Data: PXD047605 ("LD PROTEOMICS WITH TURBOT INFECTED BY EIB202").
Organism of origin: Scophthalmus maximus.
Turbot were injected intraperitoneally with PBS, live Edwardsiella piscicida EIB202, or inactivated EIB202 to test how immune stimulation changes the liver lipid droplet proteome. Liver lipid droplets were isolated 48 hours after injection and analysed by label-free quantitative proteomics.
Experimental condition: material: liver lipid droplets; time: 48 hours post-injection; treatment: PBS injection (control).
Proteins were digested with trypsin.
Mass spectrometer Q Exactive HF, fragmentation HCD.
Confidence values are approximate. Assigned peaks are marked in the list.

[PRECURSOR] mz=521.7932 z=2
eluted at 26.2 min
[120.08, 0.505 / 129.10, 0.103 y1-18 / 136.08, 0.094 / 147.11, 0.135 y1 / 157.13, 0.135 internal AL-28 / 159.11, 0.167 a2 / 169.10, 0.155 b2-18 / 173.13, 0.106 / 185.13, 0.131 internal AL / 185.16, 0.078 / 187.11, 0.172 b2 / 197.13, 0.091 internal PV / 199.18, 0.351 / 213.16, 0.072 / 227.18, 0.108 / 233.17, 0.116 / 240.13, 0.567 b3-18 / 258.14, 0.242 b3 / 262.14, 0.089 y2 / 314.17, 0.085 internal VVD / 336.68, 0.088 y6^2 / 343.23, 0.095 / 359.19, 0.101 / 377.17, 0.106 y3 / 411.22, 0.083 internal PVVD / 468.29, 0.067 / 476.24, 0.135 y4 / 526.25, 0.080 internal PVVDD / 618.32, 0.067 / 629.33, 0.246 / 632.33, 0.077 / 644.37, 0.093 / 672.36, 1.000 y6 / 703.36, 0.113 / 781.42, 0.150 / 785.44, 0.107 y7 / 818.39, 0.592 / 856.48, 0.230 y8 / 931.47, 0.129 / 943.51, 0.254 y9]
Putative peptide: VSALPVVDDK
Match probability: 99%
Modified residues: none
Molecular formula: C46H79N11O16
Calculated monoisotopic mass: 1041.5706 Da
Mass error: +1.2 ppm
Matched intensity: 57%
Backbone bonds with an ion: 8 of 9
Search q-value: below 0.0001
Neutral mass: 1041.572 Da
Looks chimeric with: LLDALEDQK (2+, m/z 522.78): b2 227.18, y5 632.33, y6 703.36, y7 818.39, y8 931.47